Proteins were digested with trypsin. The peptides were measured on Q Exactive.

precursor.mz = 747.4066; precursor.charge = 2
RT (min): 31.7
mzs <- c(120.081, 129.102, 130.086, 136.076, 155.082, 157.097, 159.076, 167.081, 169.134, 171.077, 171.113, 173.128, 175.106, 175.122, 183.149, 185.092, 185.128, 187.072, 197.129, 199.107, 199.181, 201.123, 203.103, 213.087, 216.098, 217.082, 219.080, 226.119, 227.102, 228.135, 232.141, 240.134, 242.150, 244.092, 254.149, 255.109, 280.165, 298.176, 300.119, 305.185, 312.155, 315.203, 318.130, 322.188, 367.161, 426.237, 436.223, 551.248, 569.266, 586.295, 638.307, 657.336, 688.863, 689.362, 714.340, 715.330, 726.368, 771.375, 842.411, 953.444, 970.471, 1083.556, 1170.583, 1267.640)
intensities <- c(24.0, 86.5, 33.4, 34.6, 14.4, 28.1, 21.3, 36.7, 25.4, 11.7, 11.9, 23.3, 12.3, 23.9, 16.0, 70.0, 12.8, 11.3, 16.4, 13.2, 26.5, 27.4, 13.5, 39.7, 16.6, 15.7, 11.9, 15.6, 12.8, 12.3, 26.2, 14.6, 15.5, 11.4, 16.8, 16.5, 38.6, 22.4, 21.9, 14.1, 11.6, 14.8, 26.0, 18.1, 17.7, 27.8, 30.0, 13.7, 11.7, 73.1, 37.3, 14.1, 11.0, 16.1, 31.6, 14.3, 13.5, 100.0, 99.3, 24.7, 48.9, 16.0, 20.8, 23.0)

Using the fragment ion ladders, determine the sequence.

Precursor m/z 747.4066 at 2+ works out to 1492.799 Da neutral mass.

The y ladder begins at 19.018 (water plus a proton) and is read from the C-terminus:
y1 175.122: +156.104 = R
y2 232.141: +57.019 = G
y 586.295: +354.154 = unidentified residues
y 657.336: +71.041 = A
y 771.375: +114.039 = a mass that would fit N, or G + G
y 842.411: +71.036 = A
y 970.471: +128.060 = Q
y 1083.556: +113.085 = L/I
y 1170.583: +87.027 = S
y 1267.640: +97.057 = P
Remainder from the last y ion to MH+: 226.17 = a mass that would fit L/I + L/I

Result: <226.17>PSLQA<114.039>A<354.154>GR, incomplete where a mass is shown. Leu and Ile weigh the same, so both are written L.

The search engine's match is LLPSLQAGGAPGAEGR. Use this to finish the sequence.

LL accounts for the 226.17 gap (calc. 226.168).
GG accounts for the 114.039 gap (calc. 114.043).
PGAE accounts for the 354.154 gap (calc. 354.154).
Whole peptide: calculated 1492.800 Da, measured 1492.799.

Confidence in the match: 0.99
Annotation: 175.122 [y1], 199.181 [a2], 226.119 [GAP internal], 232.141 [y2], 280.165 [LPS-H2O internal], 298.176 [LPS internal], 426.237 [PSLQ internal], 569.266 [y6-NH3], 586.295 [y6], 657.336 [y7], 771.375 [y9], 842.411 [y10], 953.444 [y11-NH3], 970.471 [y11], 1083.556 [y12], 1170.583 [y13], 1267.640 [y14]